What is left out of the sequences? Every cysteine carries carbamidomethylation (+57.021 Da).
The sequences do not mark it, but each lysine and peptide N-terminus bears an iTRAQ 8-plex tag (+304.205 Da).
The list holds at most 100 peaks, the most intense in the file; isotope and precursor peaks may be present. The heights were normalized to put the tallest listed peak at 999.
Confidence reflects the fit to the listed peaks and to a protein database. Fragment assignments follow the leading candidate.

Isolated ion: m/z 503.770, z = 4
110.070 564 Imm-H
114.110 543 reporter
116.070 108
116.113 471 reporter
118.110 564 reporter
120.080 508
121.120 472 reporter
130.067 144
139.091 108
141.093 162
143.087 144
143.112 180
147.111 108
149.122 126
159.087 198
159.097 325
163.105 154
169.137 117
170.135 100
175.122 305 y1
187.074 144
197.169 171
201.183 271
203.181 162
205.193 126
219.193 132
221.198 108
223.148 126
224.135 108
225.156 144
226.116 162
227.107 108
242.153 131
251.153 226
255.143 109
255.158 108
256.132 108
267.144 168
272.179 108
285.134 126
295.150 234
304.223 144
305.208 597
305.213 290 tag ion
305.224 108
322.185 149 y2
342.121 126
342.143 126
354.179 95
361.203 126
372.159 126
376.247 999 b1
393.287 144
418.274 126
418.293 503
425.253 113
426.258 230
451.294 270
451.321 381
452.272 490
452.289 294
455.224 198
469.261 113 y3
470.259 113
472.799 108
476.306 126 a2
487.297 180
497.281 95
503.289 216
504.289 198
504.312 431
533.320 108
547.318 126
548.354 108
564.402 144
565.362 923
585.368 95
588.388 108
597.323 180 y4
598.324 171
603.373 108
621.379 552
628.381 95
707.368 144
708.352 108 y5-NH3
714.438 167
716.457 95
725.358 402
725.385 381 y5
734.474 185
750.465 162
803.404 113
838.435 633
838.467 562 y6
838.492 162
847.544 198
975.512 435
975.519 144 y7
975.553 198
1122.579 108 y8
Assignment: AQLADSFHLQQFFR, confident, 99%
Modifications: only the fixed ones
Monoisotopic mass: 2011.0582 Da
Share of listed intensity explained: 27%
Protein match: Spectrin alpha, non-erythrocytic 1 (SPTAN1, A0ABI8AFI9)
Organism: Felis catus
Observed mass: 2011.051 Da
Order not shown by the fragments: Q2-S6

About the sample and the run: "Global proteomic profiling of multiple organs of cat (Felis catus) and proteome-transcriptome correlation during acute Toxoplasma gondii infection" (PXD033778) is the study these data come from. The sample was sourced from Felis catus. Sample conditions: time: 7 days post-infection. Proteolysis was carried out with trypsin. The measurements were made on TripleTOF 5600.